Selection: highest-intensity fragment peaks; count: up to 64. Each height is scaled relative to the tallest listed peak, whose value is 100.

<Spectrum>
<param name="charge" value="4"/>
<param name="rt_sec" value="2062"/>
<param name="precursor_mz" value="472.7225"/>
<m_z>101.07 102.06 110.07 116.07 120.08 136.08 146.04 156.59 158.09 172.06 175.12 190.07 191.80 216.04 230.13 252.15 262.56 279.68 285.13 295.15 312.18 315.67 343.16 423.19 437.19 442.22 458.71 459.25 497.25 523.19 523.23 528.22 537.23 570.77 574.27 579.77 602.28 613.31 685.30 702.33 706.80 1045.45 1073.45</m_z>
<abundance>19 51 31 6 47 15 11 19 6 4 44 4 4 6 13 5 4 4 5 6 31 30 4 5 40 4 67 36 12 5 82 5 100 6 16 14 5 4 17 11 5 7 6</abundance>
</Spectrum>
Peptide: [TMT6plex]-ERDY[Phospho]AEIQDFHR (almost certain, 99%)
Molecular formula: C76[13C]4H120N22[15N]O28P
Calculated mass: 1886.8515 Da
Explained intensity: 70%
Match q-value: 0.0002
Species: Homo sapiens
Measured neutral mass: 1886.861 Da
Fragment annotation: imm. Q = 101.07 | imm. E = 102.06 | imm. H = 110.07 | imm. F = 120.08 | imm. Y = 136.08 | y2++ = 156.59 | y1-NH3+ = 158.09 | y1+ = 175.12 | imm. Y(ph) = 216.04 | y3++ = 230.13 | int(FH) = 285.13 | y2-NH3+ = 295.15 | y2+ = 312.18 | b3++ = 315.67 | y5-NH3++ = 343.16 | b4++ = 437.19 | y3-NH3+ = 442.22 | y3+ = 459.25 | b6-H2O++ = 528.22 | b6++ = 537.23 | y4+ = 574.27 | b3-NH3+ = 613.31 | y5-NH3+ = 685.30 | y5+ = 702.33 | b9-NH3++ = 706.80 | b6+ = 1073.45

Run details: Origin (species): Homo sapiens. The study examines tyrosine kinase signaling networks downstream of HER2 inhibition in HER2-positive breast cancer cells, using a HER2-targeting DARPin, to look for a common adaptive response program. Phosphotyrosine peptides were enriched and quantified label-free by LC-MS. Recorded for this sample: material: epithelial cells; health: HER2-positive breast cancer; extract: phosphotyrosine immunoprecipitation and IMAC phosphopeptide enrichment. Enzyme: trypsin. MS/MS on Q Exactive, fragmentation by HCD.